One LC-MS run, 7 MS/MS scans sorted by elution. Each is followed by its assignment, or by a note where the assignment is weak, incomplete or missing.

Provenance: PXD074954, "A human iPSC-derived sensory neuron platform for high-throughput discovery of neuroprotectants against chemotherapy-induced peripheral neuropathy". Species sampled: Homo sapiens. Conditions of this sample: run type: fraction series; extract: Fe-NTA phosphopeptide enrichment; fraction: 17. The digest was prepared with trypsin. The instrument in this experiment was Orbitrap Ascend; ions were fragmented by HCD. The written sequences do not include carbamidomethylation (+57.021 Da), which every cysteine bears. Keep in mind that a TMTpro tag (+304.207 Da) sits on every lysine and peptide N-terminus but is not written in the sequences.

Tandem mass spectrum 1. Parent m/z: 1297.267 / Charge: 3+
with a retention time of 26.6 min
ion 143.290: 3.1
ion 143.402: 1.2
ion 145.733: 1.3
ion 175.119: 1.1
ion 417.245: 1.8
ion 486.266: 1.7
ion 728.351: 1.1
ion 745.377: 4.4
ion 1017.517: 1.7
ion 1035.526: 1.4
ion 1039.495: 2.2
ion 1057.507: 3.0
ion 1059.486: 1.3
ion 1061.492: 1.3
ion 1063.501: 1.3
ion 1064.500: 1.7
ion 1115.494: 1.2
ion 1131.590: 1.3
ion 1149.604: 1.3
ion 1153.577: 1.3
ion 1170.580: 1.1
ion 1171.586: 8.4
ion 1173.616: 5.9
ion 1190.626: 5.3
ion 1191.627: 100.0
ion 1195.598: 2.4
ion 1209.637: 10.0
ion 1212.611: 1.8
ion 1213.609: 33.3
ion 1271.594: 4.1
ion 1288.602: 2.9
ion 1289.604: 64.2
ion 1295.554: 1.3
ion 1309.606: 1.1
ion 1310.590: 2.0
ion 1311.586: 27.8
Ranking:
* GTNES[Phospho]LERQM[Oxidation]REMEENFAVEAANYQDTIGR picked at isotope +1 - 0.20
* GT[Phospho]NESLERQM[Oxidation]REMEENFAVEAANYQDTIGR picked at isotope +1 - 0.15
Matched peaks, taking the likeliest candidate:
ion 143.290: 3.1 [unknown]
ion 143.402: 1.2 [unknown]
ion 145.733: 1.3 [unknown]
ion 175.119: 1.1 [y1]
ion 417.245: 1.8 [unknown]
ion 486.266: 1.7 [unknown]
ion 728.351: 1.1 [unknown]
ion 745.377: 4.4 [unknown]
ion 1017.517: 1.7 [b7-H3PO4]
ion 1035.526: 1.4 [unknown]
ion 1039.495: 2.2 [unknown]
ion 1057.507: 3.0 [unknown]
ion 1059.486: 1.3 [unknown]
ion 1061.492: 1.3 [unknown]
ion 1063.501: 1.3 [unknown]
ion 1064.500: 1.7 [unknown]
ion 1115.494: 1.2 [b7]
ion 1131.590: 1.3 [unknown]
ion 1149.604: 1.3 [unknown]
ion 1153.577: 1.3 [unknown]
ion 1170.580: 1.1 [unknown]
ion 1171.586: 8.4 [unknown]
ion 1173.616: 5.9 [b8-H3PO4]
ion 1190.626: 5.3 [unknown]
ion 1191.627: 100.0 [unknown]
ion 1195.598: 2.4 [unknown]
ion 1209.637: 10.0 [unknown]
ion 1212.611: 1.8 [unknown]
ion 1213.609: 33.3 [unknown]
ion 1271.594: 4.1 [b8]
ion 1288.602: 2.9 [unknown]
ion 1289.604: 64.2 [unknown]
ion 1295.554: 1.3 [unknown]
ion 1309.606: 1.1 [y22++]
ion 1310.590: 2.0 [unknown]
ion 1311.586: 27.8 [unknown]

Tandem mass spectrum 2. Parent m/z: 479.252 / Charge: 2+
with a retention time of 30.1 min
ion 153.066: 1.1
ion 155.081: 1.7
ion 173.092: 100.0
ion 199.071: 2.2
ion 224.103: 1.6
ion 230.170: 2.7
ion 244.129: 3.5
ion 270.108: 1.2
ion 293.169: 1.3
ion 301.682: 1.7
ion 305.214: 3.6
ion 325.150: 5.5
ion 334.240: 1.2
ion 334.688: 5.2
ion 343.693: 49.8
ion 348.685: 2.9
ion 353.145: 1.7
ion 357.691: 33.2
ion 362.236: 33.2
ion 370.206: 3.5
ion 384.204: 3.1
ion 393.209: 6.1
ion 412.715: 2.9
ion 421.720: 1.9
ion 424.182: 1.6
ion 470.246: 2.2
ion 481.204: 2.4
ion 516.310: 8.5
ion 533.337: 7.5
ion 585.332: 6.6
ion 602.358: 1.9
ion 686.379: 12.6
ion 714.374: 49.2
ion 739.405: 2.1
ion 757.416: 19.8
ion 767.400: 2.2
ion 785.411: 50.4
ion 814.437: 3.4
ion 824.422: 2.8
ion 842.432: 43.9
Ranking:
* GPGS[Dehydrated]EAGP - 0.90
Matched peaks:
ion 153.066: 1.1 [unknown]
ion 155.081: 1.7 [y2-H2O]
ion 173.092: 100.0 [y2]
ion 199.071: 2.2 [int. S[Dehydrated]E]
ion 224.103: 1.6 [int. PGS[Dehydrated]]
ion 230.170: 2.7 [unknown]
ion 244.129: 3.5 [y3]
ion 270.108: 1.2 [int. S[Dehydrated]EA]
ion 293.169: 1.3 [unknown]
ion 301.682: 1.7 [unknown]
ion 305.214: 3.6 [cleaved tag]
ion 325.150: 5.5 [unknown]
ion 334.240: 1.2 [a1]
ion 334.688: 5.2 [unknown]
ion 343.693: 49.8 [unknown]
ion 348.685: 2.9 [unknown]
ion 353.145: 1.7 [int. PGS[Dehydrated]E]
ion 357.691: 33.2 [unknown]
ion 362.236: 33.2 [b1]
ion 370.206: 3.5 [unknown]
ion 384.204: 3.1 [unknown]
ion 393.209: 6.1 [unknown]
ion 412.715: 2.9 [unknown]
ion 421.720: 1.9 [unknown]
ion 424.182: 1.6 [y5-H2O]
ion 470.246: 2.2 [precursor-H2O++]
ion 481.204: 2.4 [y6-H2O]
ion 516.310: 8.5 [b3]
ion 533.337: 7.5 [unknown]
ion 585.332: 6.6 [b4]
ion 602.358: 1.9 [unknown]
ion 686.379: 12.6 [a5]
ion 714.374: 49.2 [b5]
ion 739.405: 2.1 [unknown]
ion 757.416: 19.8 [a6]
ion 767.400: 2.2 [b6-H2O]
ion 785.411: 50.4 [b6]
ion 814.437: 3.4 [a7]
ion 824.422: 2.8 [b7-H2O]
ion 842.432: 43.9 [b7]

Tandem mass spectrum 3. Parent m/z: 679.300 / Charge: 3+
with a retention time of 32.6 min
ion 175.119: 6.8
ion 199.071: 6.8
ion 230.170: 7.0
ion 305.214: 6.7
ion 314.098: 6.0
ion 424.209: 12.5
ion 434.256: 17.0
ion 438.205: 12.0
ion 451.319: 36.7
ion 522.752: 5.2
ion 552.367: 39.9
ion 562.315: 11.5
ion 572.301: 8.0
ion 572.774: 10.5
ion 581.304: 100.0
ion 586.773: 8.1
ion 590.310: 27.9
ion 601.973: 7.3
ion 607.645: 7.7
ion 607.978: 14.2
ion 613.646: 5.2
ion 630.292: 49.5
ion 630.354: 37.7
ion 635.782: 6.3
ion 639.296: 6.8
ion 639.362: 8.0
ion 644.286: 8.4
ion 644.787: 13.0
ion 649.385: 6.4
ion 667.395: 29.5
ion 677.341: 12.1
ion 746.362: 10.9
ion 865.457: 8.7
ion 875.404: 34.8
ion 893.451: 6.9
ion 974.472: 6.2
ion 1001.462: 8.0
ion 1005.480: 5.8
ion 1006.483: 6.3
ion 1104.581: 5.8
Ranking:
* EQDS[Phospho]EVS[Phospho]EDTK picked at isotope +1 - 0.99
Matched peaks:
ion 175.119: 6.8 [unknown]
ion 199.071: 6.8 [unknown]
ion 230.170: 7.0 [unknown]
ion 305.214: 6.7 [cleaved tag]
ion 314.098: 6.0 [unknown]
ion 424.209: 12.5 [unknown]
ion 434.256: 17.0 [b1]
ion 438.205: 12.0 [unknown]
ion 451.319: 36.7 [y1]
ion 522.752: 5.2 [y6-H2O++]
ion 552.367: 39.9 [y2]
ion 562.315: 11.5 [b2]
ion 572.301: 8.0 [unknown]
ion 572.774: 10.5 [unknown]
ion 581.304: 100.0 [unknown]
ion 586.773: 8.1 [unknown]
ion 590.310: 27.9 [unknown]
ion 601.973: 7.3 [unknown]
ion 607.645: 7.7 [unknown]
ion 607.978: 14.2 [unknown]
ion 613.646: 5.2 [unknown]
ion 630.292: 49.5 [unknown]
ion 630.354: 37.7 [unknown]
ion 635.782: 6.3 [unknown]
ion 639.296: 6.8 [unknown]
ion 639.362: 8.0 [unknown]
ion 644.286: 8.4 [unknown]
ion 644.787: 13.0 [unknown]
ion 649.385: 6.4 [y3-H2O]
ion 667.395: 29.5 [y3]
ion 677.341: 12.1 [b3]
ion 746.362: 10.9 [b4-H3PO4]
ion 865.457: 8.7 [y5-H3PO4]
ion 875.404: 34.8 [b5-H3PO4]
ion 893.451: 6.9 [unknown]
ion 974.472: 6.2 [b6-H3PO4]
ion 1001.462: 8.0 [unknown]
ion 1005.480: 5.8 [unknown]
ion 1006.483: 6.3 [unknown]
ion 1104.581: 5.8 [unknown]

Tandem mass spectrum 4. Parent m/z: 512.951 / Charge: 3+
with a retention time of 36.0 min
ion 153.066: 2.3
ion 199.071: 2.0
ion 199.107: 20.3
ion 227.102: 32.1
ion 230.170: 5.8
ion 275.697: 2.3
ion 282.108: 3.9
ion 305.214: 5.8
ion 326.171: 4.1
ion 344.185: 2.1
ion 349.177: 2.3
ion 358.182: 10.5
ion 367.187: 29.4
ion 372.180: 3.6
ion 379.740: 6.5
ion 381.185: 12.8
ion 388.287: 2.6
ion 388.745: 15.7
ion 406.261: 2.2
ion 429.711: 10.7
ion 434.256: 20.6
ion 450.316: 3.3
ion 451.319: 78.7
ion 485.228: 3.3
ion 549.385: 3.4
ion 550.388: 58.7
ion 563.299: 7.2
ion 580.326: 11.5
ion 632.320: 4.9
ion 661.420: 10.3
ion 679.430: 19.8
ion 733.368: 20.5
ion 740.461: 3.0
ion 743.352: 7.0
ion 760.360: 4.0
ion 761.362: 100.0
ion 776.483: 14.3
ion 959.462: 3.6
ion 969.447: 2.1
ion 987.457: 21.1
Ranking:
* EES[Dehydrated]EPEVK - 0.85
* EESE[Dehydrated]PEVK - 0.05
Matched peaks, taking the likeliest candidate:
ion 153.066: 2.3 [unknown]
ion 199.071: 2.0 [int. ES[Dehydrated]]
ion 199.107: 20.3 [int. EP-CO]
ion 227.102: 32.1 [int. EP]
ion 230.170: 5.8 [unknown]
ion 275.697: 2.3 [y2++]
ion 282.108: 3.9 [unknown]
ion 305.214: 5.8 [cleaved tag]
ion 326.171: 4.1 [int. PEV]
ion 344.185: 2.1 [unknown]
ion 349.177: 2.3 [unknown]
ion 358.182: 10.5 [unknown]
ion 367.187: 29.4 [unknown]
ion 372.180: 3.6 [unknown]
ion 379.740: 6.5 [y4-H2O++]
ion 381.185: 12.8 [unknown]
ion 388.287: 2.6 [unknown]
ion 388.745: 15.7 [y4++]
ion 406.261: 2.2 [a1]
ion 429.711: 10.7 [unknown]
ion 434.256: 20.6 [b1]
ion 450.316: 3.3 [unknown]
ion 451.319: 78.7 [y1]
ion 485.228: 3.3 [unknown]
ion 549.385: 3.4 [unknown]
ion 550.388: 58.7 [y2]
ion 563.299: 7.2 [b2]
ion 580.326: 11.5 [unknown]
ion 632.320: 4.9 [b3]
ion 661.420: 10.3 [y3-H2O]
ion 679.430: 19.8 [y3]
ion 733.368: 20.5 [a4]
ion 740.461: 3.0 [unknown]
ion 743.352: 7.0 [b4-H2O]
ion 760.360: 4.0 [unknown]
ion 761.362: 100.0 [b4]
ion 776.483: 14.3 [y4]
ion 959.462: 3.6 [a6]
ion 969.447: 2.1 [b6-H2O]
ion 987.457: 21.1 [b6]

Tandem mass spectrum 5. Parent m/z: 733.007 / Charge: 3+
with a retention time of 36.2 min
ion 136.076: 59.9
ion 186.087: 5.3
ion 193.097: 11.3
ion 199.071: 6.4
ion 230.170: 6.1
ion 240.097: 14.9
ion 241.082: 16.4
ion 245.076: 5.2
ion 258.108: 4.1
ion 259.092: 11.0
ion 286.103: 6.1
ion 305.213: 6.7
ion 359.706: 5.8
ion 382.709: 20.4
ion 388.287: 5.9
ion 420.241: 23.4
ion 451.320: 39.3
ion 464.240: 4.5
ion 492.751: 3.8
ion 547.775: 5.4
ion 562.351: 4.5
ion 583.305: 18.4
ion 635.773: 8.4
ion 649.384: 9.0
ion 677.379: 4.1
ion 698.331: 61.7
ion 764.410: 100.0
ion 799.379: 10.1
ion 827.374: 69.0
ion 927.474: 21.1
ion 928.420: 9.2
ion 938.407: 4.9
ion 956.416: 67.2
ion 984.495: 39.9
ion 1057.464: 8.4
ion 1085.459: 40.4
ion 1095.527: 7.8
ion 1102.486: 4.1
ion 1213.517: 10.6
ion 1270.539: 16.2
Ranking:
* DYDEEEQGYDS[Dehydrated]EK - 0.80
* DYDEEEQGYDSE[Dehydrated]K - 0.10
Matched peaks, taking the likeliest candidate:
ion 136.076: 59.9 [Imm-Y]
ion 186.087: 5.3 [int. QG]
ion 193.097: 11.3 [unknown]
ion 199.071: 6.4 [int. S[Dehydrated]E]
ion 230.170: 6.1 [unknown]
ion 240.097: 14.9 [int. EQ-H2O]
ion 241.082: 16.4 [int. EE-H2O]
ion 245.076: 5.2 [int. DE]
ion 258.108: 4.1 [int. EQ]
ion 259.092: 11.0 [int. EE]
ion 286.103: 6.1 [unknown]
ion 305.213: 6.7 [cleaved tag]
ion 359.706: 5.8 [unknown]
ion 382.709: 20.4 [y4++]
ion 388.287: 5.9 [unknown]
ion 420.241: 23.4 [b1]
ion 451.320: 39.3 [y1]
ion 464.240: 4.5 [y5++]
ion 492.751: 3.8 [y6++]
ion 547.775: 5.4 [y7-H2O++]
ion 562.351: 4.5 [y2-H2O]
ion 583.305: 18.4 [b2]
ion 635.773: 8.4 [unknown]
ion 649.384: 9.0 [y3]
ion 677.379: 4.1 [unknown]
ion 698.331: 61.7 [b3]
ion 764.410: 100.0 [y4]
ion 799.379: 10.1 [a4]
ion 827.374: 69.0 [b4]
ion 927.474: 21.1 [y5]
ion 928.420: 9.2 [a5]
ion 938.407: 4.9 [b5-H2O]
ion 956.416: 67.2 [b5]
ion 984.495: 39.9 [y6]
ion 1057.464: 8.4 [a6]
ion 1085.459: 40.4 [b6]
ion 1095.527: 7.8 [y7-NH3]
ion 1102.486: 4.1 [unknown]
ion 1213.517: 10.6 [b7]
ion 1270.539: 16.2 [b8]

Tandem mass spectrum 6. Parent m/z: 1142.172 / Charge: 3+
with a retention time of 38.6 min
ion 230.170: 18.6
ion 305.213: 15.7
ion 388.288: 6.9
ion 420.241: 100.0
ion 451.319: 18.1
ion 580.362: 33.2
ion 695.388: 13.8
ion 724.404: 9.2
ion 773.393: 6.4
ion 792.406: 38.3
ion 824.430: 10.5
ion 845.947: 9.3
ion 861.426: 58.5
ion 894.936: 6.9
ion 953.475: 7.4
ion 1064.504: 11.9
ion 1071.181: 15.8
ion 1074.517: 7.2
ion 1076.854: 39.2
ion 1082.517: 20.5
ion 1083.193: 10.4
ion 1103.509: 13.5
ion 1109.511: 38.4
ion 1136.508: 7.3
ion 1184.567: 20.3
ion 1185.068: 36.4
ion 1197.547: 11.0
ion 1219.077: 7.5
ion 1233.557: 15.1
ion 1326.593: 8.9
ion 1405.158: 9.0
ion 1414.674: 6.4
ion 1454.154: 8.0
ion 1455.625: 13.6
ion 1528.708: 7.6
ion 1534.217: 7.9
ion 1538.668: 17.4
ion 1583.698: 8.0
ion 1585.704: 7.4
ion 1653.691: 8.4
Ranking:
* N[Deamidated]GS[Phospho]LDSPGKQDT[Phospho]EEDEEEDEK - 0.90
Matched peaks:
ion 230.170: 18.6 [unknown]
ion 305.213: 15.7 [cleaved tag]
ion 388.288: 6.9 [unknown]
ion 420.241: 100.0 [b1]
ion 451.319: 18.1 [y1]
ion 580.362: 33.2 [y2]
ion 695.388: 13.8 [y3]
ion 724.404: 9.2 [b9-H3PO4++]
ion 773.393: 6.4 [b9++]
ion 792.406: 38.3 [unknown]
ion 824.430: 10.5 [y4]
ion 845.947: 9.3 [b11-H3PO4++]
ion 861.426: 58.5 [b6-H3PO4]
ion 894.936: 6.9 [b11++]
ion 953.475: 7.4 [y5]
ion 1064.504: 11.9 [y6-H2O]
ion 1071.181: 15.8 [unknown]
ion 1074.517: 7.2 [unknown]
ion 1076.854: 39.2 [unknown]
ion 1082.517: 20.5 [y6]
ion 1083.193: 10.4 [unknown]
ion 1103.509: 13.5 [unknown]
ion 1109.511: 38.4 [precursor-H3PO4+++]
ion 1136.508: 7.3 [unknown]
ion 1184.567: 20.3 [y15-H3PO4++]
ion 1185.068: 36.4 [y15-H3PO4++ isotope]
ion 1197.547: 11.0 [y7]
ion 1219.077: 7.5 [unknown]
ion 1233.557: 15.1 [y15++]
ion 1326.593: 8.9 [y8]
ion 1405.158: 9.0 [unknown]
ion 1414.674: 6.4 [unknown]
ion 1454.154: 8.0 [y20-H3PO4++]
ion 1455.625: 13.6 [y9]
ion 1528.708: 7.6 [unknown]
ion 1534.217: 7.9 [unknown]
ion 1538.668: 17.4 [y10-H3PO4]
ion 1583.698: 8.0 [unknown]
ion 1585.704: 7.4 [unknown]
ion 1653.691: 8.4 [y11-H3PO4]

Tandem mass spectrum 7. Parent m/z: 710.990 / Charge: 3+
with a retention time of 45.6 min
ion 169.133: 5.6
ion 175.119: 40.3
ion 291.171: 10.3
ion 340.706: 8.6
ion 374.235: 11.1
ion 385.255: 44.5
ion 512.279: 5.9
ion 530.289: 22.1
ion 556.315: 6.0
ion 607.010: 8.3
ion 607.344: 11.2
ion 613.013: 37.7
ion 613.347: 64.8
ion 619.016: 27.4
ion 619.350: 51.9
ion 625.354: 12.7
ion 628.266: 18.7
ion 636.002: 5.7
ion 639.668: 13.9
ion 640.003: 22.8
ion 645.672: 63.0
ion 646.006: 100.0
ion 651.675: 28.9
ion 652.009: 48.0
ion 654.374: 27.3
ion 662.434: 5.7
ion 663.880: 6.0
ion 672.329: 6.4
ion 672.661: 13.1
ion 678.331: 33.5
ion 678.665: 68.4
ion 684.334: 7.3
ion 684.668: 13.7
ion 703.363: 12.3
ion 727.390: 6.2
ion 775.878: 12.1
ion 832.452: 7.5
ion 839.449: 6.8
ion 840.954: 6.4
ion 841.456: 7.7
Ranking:
* S[Phospho]SS[Phospho]PVTELASRS[Phospho]PIR - 0.55
* SS[Phospho]S[Phospho]PVTELASRS[Phospho]PIR - 0.15
* S[Phospho]SS[Phospho]PVTELAS[Phospho]RSPIR - 0.05
Matched peaks, taking the likeliest candidate:
ion 169.133: 5.6 [unknown]
ion 175.119: 40.3 [y1]
ion 291.171: 10.3 [unknown]
ion 340.706: 8.6 [unknown]
ion 374.235: 11.1 [unknown]
ion 385.255: 44.5 [y3]
ion 512.279: 5.9 [unknown]
ion 530.289: 22.1 [unknown]
ion 556.315: 6.0 [y10-H3PO4++]
ion 607.010: 8.3 [unknown]
ion 607.344: 11.2 [unknown]
ion 613.013: 37.7 [unknown]
ion 613.347: 64.8 [unknown]
ion 619.016: 27.4 [unknown]
ion 619.350: 51.9 [unknown]
ion 625.354: 12.7 [unknown]
ion 628.266: 18.7 [b3-H3PO4]
ion 636.002: 5.7 [unknown]
ion 639.668: 13.9 [unknown]
ion 640.003: 22.8 [unknown]
ion 645.672: 63.0 [unknown]
ion 646.006: 100.0 [unknown]
ion 651.675: 28.9 [unknown]
ion 652.009: 48.0 [unknown]
ion 654.374: 27.3 [y12-H3PO4++]
ion 662.434: 5.7 [unknown]
ion 663.880: 6.0 [unknown]
ion 672.329: 6.4 [unknown]
ion 672.661: 13.1 [unknown]
ion 678.331: 33.5 [precursor-H3PO4+++]
ion 678.665: 68.4 [precursor-H3PO4+++ isotope]
ion 684.334: 7.3 [unknown]
ion 684.668: 13.7 [unknown]
ion 703.363: 12.3 [y12++]
ion 727.390: 6.2 [unknown]
ion 775.878: 12.1 [unknown]
ion 832.452: 7.5 [unknown]
ion 839.449: 6.8 [unknown]
ion 840.954: 6.4 [unknown]
ion 841.456: 7.7 [unknown]